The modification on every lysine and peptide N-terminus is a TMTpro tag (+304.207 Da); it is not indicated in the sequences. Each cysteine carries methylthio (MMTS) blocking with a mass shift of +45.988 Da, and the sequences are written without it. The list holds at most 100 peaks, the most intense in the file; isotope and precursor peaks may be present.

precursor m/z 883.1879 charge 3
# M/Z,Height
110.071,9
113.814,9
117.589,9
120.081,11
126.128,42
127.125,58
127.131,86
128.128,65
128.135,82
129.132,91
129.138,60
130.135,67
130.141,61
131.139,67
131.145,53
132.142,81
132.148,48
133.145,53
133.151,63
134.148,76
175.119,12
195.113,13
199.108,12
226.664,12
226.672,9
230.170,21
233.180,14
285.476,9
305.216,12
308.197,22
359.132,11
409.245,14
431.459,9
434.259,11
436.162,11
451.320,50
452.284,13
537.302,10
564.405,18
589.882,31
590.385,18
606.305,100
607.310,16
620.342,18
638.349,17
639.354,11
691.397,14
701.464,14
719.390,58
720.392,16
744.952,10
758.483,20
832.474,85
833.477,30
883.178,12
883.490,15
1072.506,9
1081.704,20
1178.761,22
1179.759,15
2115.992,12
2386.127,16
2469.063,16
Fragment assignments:
451.320: y1 +K
564.405: y2 +L
701.464: y3 +H
758.483: y4 +G
1081.704: y7 +PLI
1178.761: y8 +P
589.882: y8++
434.259: b1 +E
606.305: b3 +GD
719.390: b4 +I
832.474: b5 +I
691.397: a4
195.113: int. PP
199.108: int. TP
308.197: int. IPP
409.245: int. PPLT
537.302: int. PPLTGA
110.071: H immonium
305.216: intact tag
126.128: tag reporter
127.125: tag reporter
127.131: tag reporter
128.128: tag reporter
128.135: tag reporter
129.132: tag reporter
129.138: tag reporter
130.135: tag reporter
130.141: tag reporter
131.139: tag reporter
131.145: tag reporter
132.142: tag reporter
132.148: tag reporter
133.145: tag reporter
133.151: tag reporter
134.148: tag reporter
590.385: y8++ iso1
607.310: b3 iso1
720.392: b4 iso1
833.477: b5 iso1
1179.759: y8 iso1
Matches: {"EGDIIPPLTGATPPLIGHLK": "99%"}
Modified residues: only the fixed ones
Elemental formula: C110[13C]14H205N25[15N]4O33
Monoisotopic mass: 2646.5606 Da
Explained intensity: 86%
Cleavages seen: 10 of 19
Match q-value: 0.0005
From protein: TP53-binding protein 1 (TP53BP1, Q12888)
Species: Homo sapiens
Measured neutral mass: 2646.542 Da

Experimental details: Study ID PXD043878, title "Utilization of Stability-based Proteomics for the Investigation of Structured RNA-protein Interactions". Species sampled: Homo sapiens. Sample conditions: strain: LNCaP; material: nuclear lysate. Cleavage enzyme: trypsin. Spectra from Orbitrap Exploris 480, fragmentation method HCD.